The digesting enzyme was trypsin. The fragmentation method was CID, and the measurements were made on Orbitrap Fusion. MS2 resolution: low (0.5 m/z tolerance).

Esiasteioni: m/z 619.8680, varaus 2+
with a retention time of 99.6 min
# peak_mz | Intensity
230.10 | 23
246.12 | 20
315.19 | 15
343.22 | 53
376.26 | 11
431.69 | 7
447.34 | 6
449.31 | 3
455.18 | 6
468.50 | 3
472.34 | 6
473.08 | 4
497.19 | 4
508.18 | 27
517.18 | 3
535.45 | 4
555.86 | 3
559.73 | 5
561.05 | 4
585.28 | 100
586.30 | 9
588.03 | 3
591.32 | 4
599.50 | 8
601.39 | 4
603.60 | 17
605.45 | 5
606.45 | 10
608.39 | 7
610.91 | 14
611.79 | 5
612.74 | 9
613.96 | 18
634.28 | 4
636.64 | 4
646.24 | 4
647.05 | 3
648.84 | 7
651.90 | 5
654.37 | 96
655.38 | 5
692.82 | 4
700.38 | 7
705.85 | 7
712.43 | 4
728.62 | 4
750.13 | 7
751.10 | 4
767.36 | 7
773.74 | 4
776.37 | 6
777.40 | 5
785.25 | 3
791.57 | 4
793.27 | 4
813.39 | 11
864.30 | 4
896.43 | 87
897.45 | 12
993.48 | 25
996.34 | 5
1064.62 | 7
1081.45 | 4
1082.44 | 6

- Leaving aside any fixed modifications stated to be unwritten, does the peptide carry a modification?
  Affirmative: a TMT 6/10/11-plex tag on the N-terminus.

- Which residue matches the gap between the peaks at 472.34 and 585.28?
  Peak-to-peak difference 112.94; matches leucine or isoleucine (L/I), residue mass 113.08.

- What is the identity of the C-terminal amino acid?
  Arginine (R)

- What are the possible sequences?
  [+229.1629]-IPVDLPEAR
P(correct): 99%
Runners-up: n/a

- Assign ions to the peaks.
  y2 246.12, y4 472.34, y5 585.28, y6 700.38, y8 896.43, b1 343.22, b4 654.37, b5 767.36, b7 993.48, b8 1064.62, y4-NH3 455.18, a1 315.19, parent-H2O^2+ 610.91, y5 isotope 586.30, b4 isotope 655.38, y8 isotope 897.45

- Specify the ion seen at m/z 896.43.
  Ion: y8. m/z: 896.43. Corresponds to the last 8 residues (PVDLPEAR), charge 1+.